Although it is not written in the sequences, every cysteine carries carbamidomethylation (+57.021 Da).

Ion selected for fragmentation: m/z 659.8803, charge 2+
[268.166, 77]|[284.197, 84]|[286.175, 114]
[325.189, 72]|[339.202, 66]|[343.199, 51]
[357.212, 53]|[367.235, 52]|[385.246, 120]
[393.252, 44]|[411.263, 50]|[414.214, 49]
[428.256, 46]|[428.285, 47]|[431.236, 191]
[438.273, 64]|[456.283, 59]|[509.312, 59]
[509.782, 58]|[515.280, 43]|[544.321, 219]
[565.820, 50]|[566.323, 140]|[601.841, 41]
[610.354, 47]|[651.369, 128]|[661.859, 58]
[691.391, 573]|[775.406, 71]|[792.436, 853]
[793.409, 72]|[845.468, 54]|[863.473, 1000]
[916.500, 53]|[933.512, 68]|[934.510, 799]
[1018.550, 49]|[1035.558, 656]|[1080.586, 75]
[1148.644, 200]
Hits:
1. VALTAATFIQQR | very strong
Molecular formula: C59H99N17O17 | Share of listed intensity explained: 85% | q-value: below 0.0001 | Measured neutral mass: 1317.746 Da | Order not fixed by the main ion series: V1-A2, Q10-R12
Explained peaks:
mz,ion
268.17,ALT-H2O internal
284.20,b(3)
286.18,ALT internal
357.21,ALTA internal
367.24,b(4)-H2O
385.25,b(4)
414.21,y(3)-NH3
428.29,a(5)
431.24,y(3)
438.27,b(5)-H2O
456.28,b(5)
509.31,b(6)-H2O
544.32,y(4)
565.82,y(10)-H2O++
651.37,p-NH3++
691.39,y(5)
775.41,y(6)-NH3
792.44,y(6)
845.47,y(7)-H2O
863.47,y(7)
916.50,y(8)-H2O
934.51,y(8)
1035.56,y(9)
1148.64,y(10)

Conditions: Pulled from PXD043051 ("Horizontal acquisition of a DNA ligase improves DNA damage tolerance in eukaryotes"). The sample material stems from Adineta vaga. The sample: material: whole animal soluble protein extract. Enzyme: trypsin. MS used: timsTOF Pro.